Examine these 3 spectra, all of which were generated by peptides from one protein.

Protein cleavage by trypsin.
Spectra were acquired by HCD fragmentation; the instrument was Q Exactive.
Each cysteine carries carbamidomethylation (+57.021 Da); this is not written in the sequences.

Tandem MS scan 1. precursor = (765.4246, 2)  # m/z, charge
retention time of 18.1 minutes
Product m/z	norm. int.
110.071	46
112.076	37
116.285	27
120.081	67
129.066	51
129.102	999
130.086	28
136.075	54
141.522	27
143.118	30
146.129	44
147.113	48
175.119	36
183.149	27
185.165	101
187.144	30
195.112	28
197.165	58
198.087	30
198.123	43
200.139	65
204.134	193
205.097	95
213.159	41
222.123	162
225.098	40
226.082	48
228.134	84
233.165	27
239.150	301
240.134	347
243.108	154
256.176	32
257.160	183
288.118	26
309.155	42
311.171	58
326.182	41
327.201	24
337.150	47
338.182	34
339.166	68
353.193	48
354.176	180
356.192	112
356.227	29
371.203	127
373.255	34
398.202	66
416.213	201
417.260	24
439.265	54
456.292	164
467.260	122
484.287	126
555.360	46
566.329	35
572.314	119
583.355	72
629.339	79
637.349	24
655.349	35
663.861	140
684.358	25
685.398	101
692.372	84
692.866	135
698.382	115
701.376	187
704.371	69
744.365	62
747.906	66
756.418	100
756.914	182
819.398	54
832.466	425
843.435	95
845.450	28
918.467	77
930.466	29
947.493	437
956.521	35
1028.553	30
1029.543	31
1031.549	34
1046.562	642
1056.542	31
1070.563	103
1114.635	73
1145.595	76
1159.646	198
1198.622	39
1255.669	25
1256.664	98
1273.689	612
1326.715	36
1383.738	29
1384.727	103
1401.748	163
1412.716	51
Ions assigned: 129.102 -> y1-H2O; 1046.562 -> y9; 1273.689 -> y11; 947.493 -> y8; 832.466 -> y7; 240.134 -> b2-NH3; 239.150 -> b2-H2O; 416.213 -> y4; 1159.646 -> y10; 204.134 -> y2; 701.376 -> y12²⁺; 257.160 -> b2; 756.914 -> prec-NH3²⁺; 354.176 -> b3-NH3; 456.292 -> a4; 1401.748 -> y12; 243.108 -> QN internal; 663.861 -> b11²⁺; 692.866 -> y12-NH3²⁺; 371.203 -> b3; 484.287 -> b4; 467.260 -> b4-NH3; 572.314 -> y5; 698.382 -> b6; 356.192 -> QNI internal; 1384.727 -> y12-NH3; 685.398 -> y6; 185.165 -> IV-CO internal; 756.418 -> prec-H2O²⁺; 1256.664 -> y11-NH3; 692.372 -> b12²⁺; 228.134 -> NI internal; 1114.635 -> b9; 583.355 -> b5; 120.081 -> F immonium; 398.202 -> y4-H2O; 200.139 -> NI-CO internal; 147.113 -> y1; 353.193 -> b3-H2O; 555.360 -> a5; 213.159 -> IV internal; 1326.715 -> b11; 566.329 -> b5-NH3; 655.349 -> b11-NH3²⁺; 1029.543 -> y9-NH3; 1028.553 -> y9-H2O; 930.466 -> y8-NH3; 1383.738 -> b12; 845.450 -> b7; 130.086 -> y1-NH3; 1255.669 -> y11-H2O; 637.349 -> y11²⁺; 327.201 -> NIV internal; 417.260 -> FLR internal
ID: KQNIVDFLRPDGK [99%]

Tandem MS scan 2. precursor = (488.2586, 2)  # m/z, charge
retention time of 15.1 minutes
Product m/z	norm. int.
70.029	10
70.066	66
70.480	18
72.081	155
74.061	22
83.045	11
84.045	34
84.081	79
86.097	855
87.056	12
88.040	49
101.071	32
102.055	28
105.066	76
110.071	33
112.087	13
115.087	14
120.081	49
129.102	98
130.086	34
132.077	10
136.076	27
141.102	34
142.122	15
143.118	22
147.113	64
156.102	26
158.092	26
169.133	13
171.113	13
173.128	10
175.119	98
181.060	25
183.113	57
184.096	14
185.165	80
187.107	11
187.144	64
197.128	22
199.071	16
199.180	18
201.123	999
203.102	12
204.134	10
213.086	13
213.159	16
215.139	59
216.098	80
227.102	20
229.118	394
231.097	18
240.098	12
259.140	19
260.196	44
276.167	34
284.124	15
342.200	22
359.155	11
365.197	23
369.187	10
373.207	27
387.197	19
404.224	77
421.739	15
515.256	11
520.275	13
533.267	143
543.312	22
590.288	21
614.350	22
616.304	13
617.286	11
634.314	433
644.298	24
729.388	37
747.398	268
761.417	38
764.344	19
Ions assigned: 201.123 -> a2; 86.097 -> L/I immonium; 634.314 -> y5; 229.118 -> b2; 747.398 -> y6; 533.267 -> y4; 175.119 -> y1; 404.224 -> y3; 187.144 -> LT-CO internal; 215.139 -> LT internal; 88.040 -> a1; 729.388 -> y6-H2O; 84.045 -> E-H2O immonium; 276.167 -> y2; 101.071 -> Q immonium; 102.055 -> E immonium; 158.092 -> y1-NH3; 365.197 -> y6-H2O²⁺; 197.128 -> LT-H2O internal; 342.200 -> b3; 74.061 -> T immonium; 259.140 -> y2-NH3; 387.197 -> y3-NH3; 231.097 -> TE internal; 421.739 -> y7-H2O²⁺; 213.086 -> TE-H2O internal; 112.087 -> R-NH3 immonium; 616.304 -> y5-H2O; 203.102 -> TE-CO internal; 617.286 -> y5-NH3; 359.155 -> TEQ internal; 515.256 -> y4-H2O
ID: DLLTEQTR [99%]

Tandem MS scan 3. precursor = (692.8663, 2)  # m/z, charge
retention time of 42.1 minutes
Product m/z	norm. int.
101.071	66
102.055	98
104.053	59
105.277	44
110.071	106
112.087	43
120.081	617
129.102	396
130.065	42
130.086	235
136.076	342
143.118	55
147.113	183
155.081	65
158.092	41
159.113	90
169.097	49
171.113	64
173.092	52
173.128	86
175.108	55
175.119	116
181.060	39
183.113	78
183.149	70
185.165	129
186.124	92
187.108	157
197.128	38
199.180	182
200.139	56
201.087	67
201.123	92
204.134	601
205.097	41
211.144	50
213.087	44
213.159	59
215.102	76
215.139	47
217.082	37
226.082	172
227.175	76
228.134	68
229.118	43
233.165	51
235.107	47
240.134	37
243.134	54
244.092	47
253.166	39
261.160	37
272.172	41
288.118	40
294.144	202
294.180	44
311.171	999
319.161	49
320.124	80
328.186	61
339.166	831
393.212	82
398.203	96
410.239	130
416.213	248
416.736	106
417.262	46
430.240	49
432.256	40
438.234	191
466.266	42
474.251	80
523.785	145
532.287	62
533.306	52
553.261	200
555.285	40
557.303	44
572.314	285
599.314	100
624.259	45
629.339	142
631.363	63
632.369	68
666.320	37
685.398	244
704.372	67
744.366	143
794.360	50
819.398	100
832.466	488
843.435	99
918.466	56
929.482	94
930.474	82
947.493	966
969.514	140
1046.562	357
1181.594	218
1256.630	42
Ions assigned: 311.171 -> a3; 947.493 -> y8; 339.166 -> b3; 120.081 -> F immonium; 204.134 -> y2; 832.466 -> y7; 129.102 -> y1-H2O; 1046.562 -> y9; 572.314 -> y5; 416.213 -> y4; 685.398 -> y6; 130.086 -> y1-NH3; 1181.594 -> b10; 553.261 -> b5; 438.234 -> b4; 147.113 -> y1; 226.082 -> b2; 187.108 -> y2-NH3; 523.785 -> y9²⁺; 969.514 -> b8; 410.239 -> a4; 185.165 -> IV-CO internal; 416.736 -> y7²⁺; 398.203 -> y4-H2O; 929.482 -> y8-H2O; 186.124 -> y2-H2O; 930.474 -> y8-NH3; 474.251 -> y8²⁺; 215.102 -> VD internal; 228.134 -> NI internal; 101.071 -> Q immonium; 532.287 -> DFLR internal; 328.186 -> IVD internal; 213.159 -> IV internal; 200.139 -> NI-CO internal; 233.165 -> FL-CO internal; 319.161 -> y3; 417.262 -> FLR internal; 213.087 -> PD internal; 112.087 -> R-NH3 immonium; 555.285 -> y5-NH3; 261.160 -> FL internal
ID: (pyro)-QNIVDFLRPDGK [99%]

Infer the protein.
S-adenosylmethionine synthase (metK, B5Y952, Coprothermobacter proteolyticus).

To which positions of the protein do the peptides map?
KQNIVDFLRPDGK (163-175), QNIVDFLRPDGK (164-175), DLLTEQTR (224-231).

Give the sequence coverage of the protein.
21 of 403 residues, which is 5%.